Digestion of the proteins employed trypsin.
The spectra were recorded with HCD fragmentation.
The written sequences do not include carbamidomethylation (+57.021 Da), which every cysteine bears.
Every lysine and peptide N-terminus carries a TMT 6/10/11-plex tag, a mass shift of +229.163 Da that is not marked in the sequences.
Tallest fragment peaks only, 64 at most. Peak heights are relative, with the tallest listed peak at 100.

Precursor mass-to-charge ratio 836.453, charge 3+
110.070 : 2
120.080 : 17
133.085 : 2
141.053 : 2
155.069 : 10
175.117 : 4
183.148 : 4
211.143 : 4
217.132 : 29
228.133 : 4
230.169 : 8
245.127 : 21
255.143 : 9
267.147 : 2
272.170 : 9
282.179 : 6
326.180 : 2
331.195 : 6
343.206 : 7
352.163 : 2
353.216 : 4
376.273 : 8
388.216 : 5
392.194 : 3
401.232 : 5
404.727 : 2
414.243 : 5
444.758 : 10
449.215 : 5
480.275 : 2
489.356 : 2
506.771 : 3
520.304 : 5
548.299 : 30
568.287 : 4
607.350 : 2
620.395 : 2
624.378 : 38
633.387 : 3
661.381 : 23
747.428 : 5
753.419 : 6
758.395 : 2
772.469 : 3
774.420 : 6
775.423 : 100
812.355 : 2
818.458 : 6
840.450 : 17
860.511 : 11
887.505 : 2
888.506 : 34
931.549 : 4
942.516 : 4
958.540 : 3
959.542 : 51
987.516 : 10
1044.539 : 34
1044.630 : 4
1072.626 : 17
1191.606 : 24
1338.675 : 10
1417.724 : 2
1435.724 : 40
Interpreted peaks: 175.117 (y1), 272.170 (y2), 343.206 (y3), 414.243 (y4), 624.378 (y6), 753.419 (y7), 840.450 (y8), 987.516 (y9), 1044.539 (y10), 1191.606 (y11), 1338.675 (y12), 1435.724 (y13), 401.232 (b2), 548.299 (b3), 661.381 (b4), 775.423 (b5), 888.506 (b6), 959.542 (b7), 1072.626 (b8), 255.143 (y2-NH3), 326.180 (y3-NH3), 607.350 (y6-NH3), 1417.724 (y13-H2O), 758.395 (b5-NH3), 942.516 (b7-NH3), 520.304 (a3), 633.387 (a4), 747.428 (a5), 860.511 (a6), 931.549 (a7), 1044.630 (a8), 183.148 (internal LP-CO), 211.143 (internal LP), 217.132 (internal PF-CO), 228.133 (internal LN), 245.127 (internal PF), 282.179 (internal ALP), 352.163 (internal FFG), 353.216 (internal PLAA), 392.194 (internal PFF), 449.215 (internal PFFG), 120.080 (immonium F), 230.169 (intact tag)
Proposed peptide: NGFLNLALPFFGFSEPLAAPR
Est. probability: 0.99
Molecular formula: C118[13C]4H180N27[15N]O29; Monoisotopic mass: 2506.3576 Da; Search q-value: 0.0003; Measured neutral mass: 2506.337 Da; Order not fixed by the main ion series: N1-G2, P16-L17